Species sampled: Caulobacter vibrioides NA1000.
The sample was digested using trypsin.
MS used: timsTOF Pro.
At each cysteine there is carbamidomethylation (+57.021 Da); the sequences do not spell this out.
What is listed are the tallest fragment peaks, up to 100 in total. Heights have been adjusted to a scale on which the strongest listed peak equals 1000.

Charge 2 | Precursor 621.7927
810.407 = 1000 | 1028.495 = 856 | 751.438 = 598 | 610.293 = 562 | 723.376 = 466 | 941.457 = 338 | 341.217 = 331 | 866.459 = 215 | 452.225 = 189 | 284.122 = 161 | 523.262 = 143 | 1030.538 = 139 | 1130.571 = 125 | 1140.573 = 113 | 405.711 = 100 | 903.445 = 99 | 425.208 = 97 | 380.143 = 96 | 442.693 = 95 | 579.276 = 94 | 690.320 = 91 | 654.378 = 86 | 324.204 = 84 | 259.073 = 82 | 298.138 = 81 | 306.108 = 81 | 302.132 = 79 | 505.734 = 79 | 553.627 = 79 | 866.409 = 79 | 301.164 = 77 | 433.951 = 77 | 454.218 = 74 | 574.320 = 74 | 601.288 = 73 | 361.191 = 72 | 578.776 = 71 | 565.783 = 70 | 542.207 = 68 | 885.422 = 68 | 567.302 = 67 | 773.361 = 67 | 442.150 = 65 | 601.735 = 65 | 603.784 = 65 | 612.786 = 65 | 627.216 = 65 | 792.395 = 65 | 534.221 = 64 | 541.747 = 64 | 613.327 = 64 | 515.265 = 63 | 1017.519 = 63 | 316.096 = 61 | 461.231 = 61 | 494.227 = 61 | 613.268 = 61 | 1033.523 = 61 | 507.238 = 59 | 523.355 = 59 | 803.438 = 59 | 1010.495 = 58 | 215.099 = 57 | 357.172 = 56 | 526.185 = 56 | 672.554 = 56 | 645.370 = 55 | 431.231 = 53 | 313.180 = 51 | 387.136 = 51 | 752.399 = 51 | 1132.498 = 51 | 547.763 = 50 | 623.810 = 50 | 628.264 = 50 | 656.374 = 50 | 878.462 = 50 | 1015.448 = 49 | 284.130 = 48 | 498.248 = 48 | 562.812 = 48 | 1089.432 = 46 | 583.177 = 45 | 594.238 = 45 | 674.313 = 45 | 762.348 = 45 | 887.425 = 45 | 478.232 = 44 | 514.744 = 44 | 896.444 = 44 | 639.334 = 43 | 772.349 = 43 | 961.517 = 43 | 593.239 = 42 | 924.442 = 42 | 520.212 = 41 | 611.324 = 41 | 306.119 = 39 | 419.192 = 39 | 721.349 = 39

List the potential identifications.
DVSMSLSANYR
Confidence in the match: very strong

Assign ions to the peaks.
b2+ 215.099; b3-H2O+ 284.122; b3+ 302.132; y7++ 405.711; internal SMSL 419.192; y3+ 452.225; y9-H2O++ 505.734; y9++ 514.744; b5+ 520.212; y4+ 523.262; y5+ 610.293; parent-H2O++ 612.786; parent-NH3++ 613.268; y6+ 723.376; b8-H2O+ 773.361; y7-H2O+ 792.395; y7+ 810.407; y8-NH3+ 924.442; y8+ 941.457; y9+ 1028.495
Looks chimeric with: LTYDPEALPPK (2+, m/z 622.33): y3+ 341.217; y6+ 654.378; y7+ 751.438; y8+ 866.459; b8+ 903.445; y10+ 1130.571